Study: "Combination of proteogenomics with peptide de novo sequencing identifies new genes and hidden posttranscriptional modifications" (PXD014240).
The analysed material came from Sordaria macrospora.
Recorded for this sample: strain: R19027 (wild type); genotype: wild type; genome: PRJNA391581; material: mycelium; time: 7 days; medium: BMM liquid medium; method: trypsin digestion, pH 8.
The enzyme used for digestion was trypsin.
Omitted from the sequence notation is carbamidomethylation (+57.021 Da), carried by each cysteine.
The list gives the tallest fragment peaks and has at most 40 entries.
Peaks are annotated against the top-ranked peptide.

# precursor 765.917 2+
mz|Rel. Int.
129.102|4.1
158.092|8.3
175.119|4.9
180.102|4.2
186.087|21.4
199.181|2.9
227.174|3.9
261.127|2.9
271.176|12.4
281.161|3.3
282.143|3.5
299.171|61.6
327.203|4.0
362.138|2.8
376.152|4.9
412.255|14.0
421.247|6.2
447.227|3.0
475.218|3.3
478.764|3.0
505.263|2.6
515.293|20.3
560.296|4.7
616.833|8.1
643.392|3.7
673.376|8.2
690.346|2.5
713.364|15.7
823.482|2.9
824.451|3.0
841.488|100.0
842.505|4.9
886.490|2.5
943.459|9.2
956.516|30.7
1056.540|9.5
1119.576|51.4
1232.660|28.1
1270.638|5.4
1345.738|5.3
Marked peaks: {"a2": 158.092, "y1": 175.119, "b2": 186.087, "internal LL-CO": 199.181, "internal LL": 227.174, "a3": 271.176, "b3-H2O": 281.161, "b3-NH3": 282.143, "b3": 299.171, "internal PTK": 327.203, "internal YDP": 376.152, "b4": 412.255, "y8^2": 421.247, "y9^2": 478.764, "internal LLYD": 505.263, "y5": 515.293, "y10^2": 560.296, "y11^2": 616.833, "y6": 643.392, "y12^2": 673.376, "b6": 690.346, "y8-H2O": 823.482, "y8": 841.488, "y9": 956.516, "y10": 1119.576, "y11": 1232.660, "y12": 1345.738}
Putative peptide: NALLYDPTKPVGSR (confidence 0.99)
Formula: C68H111N19O21 | Calculated mass: 1529.8202 Da | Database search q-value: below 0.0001 | Protein: WSC domain-containing protein (SMACR_04850, A0A8S8ZXU5) | Measured neutral mass: 1529.819 Da | Residues the ladder does not order: N1-A2, P7-T8, P10-S13